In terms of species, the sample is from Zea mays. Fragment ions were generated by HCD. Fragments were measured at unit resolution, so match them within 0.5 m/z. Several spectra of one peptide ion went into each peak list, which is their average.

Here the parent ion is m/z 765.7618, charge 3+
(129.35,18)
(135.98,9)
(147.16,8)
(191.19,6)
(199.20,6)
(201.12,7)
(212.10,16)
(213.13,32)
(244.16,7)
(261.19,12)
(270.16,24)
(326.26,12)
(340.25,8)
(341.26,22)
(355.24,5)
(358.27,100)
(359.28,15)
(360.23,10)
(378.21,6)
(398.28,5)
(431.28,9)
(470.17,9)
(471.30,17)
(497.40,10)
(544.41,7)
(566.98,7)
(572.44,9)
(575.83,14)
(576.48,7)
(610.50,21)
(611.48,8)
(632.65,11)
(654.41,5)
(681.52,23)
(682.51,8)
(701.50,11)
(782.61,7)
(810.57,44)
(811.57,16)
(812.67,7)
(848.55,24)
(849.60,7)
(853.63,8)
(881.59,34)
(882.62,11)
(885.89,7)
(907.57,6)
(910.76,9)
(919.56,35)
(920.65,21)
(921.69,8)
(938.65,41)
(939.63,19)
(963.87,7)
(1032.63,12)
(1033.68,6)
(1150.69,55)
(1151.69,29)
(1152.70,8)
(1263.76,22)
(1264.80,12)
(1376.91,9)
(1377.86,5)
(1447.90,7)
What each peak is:
- y1, 147.16
- y2, 261.19
- y3, 358.27
- y4, 471.30
- y5, 572.44
- y6, 701.50
- y7, 848.55
- y8, 919.56
- y9, 1032.63
- b2, 270.16
- b2++, 135.98
- b3, 398.28
- b4, 497.40
- b5, 610.50
- b6, 681.52
- b7, 810.57
- b8, 881.59
- b9, 938.65
- b9++, 470.17
- b11, 1150.69
- b11++, 575.83
- b12, 1263.76
- b12++, 632.65
- b13, 1376.91
- b14, 1447.90
- y2-NH3, 244.16
- y3-H2O, 340.25
- b11-H2O++, 566.98
- a7, 782.61
- y3-NH3 or b6++, 341.26
- y3 M+1, 359.28
- b5 M+1, 611.48
- b6 M+1, 682.51
- b7 M+1, 811.57
- y7 M+1, 849.60
- b8 M+1, 882.62
- y8 M+1, 920.65
- b9 M+1, 939.63
- y9 M+1, 1033.68
- b11 M+1, 1151.69
- b12 M+1, 1264.80
- b13 M+1, 1377.86
Leading candidate: RLQVLAEAGPDLIAFETIPNK
P(correct): 99%
Could also be: none found
PTMs: none | Theoretical neutral mass: 2294.2634 Da | Explained intensity: 79%